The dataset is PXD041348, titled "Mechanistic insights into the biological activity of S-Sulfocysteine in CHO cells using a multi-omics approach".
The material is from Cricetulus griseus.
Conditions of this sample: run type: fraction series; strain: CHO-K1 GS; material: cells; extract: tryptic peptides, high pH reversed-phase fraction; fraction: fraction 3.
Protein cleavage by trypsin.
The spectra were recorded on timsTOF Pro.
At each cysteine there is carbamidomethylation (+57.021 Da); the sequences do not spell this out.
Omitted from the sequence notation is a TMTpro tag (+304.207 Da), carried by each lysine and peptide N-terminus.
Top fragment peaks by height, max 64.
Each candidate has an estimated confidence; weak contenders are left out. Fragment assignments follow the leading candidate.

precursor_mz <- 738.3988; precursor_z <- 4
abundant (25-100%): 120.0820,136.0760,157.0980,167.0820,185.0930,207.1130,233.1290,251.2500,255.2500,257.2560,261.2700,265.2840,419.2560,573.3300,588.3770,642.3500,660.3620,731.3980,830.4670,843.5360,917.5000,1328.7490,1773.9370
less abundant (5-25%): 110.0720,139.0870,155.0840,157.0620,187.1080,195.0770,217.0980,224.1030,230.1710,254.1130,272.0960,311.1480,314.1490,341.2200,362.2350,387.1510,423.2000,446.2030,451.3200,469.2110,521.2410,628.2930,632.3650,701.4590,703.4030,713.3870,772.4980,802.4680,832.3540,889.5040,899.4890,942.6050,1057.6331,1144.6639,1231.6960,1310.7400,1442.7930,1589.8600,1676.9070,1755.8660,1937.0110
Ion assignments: {"451.3200": "y1 +K", "588.3770": "y2 +H", "701.4590": "y3 +L", "772.4980": "y4 +A", "843.5360": "y5 +A", "942.6050": "y6 +V", "1057.6331": "y7 +D", "1144.6639": "y8 +S", "1231.6960": "y9 +S", "1328.7490": "y10 +P", "1442.7930": "y11 +N", "1589.8600": "y12 +F", "1773.9370": "y14 +PS", "1937.0110": "y15 +Y", "362.2350": "b1 +G", "419.2560": "b2 +G", "573.3300": "b4 +PG", "660.3620": "b5 +S", "731.3980": "b6 +A", "830.4670": "b7 +V", "917.5000": "b8 +S", "1310.7400": "y10-H2O", "642.3500": "b5-H2O", "713.3870": "b6-H2O", "899.4890": "b8-H2O", "632.3650": "a5", "703.4030": "a6", "802.4680": "a7", "889.5040": "a8", "157.0980": "internal-SP-CO", "167.0820": "internal-SP-H2O", "185.0930": "internal-SP", "187.1080": "internal-VS", "387.1510": "internal-PSSD", "446.2030": "internal-PSFN", "110.0720": "immonium H", "120.0820": "immonium F", "136.0760": "immonium Y"}
Best hit: GGPGSAVSPYPSFNPSSDVAALHK (99%)
Molecular formula: C120[13C]14H206N30[15N]4O40; Monoisotopic mass: 2949.5482 Da; Bond coverage: 21 of 23; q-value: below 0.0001; Order taken from the database: P3-G4, P11-S12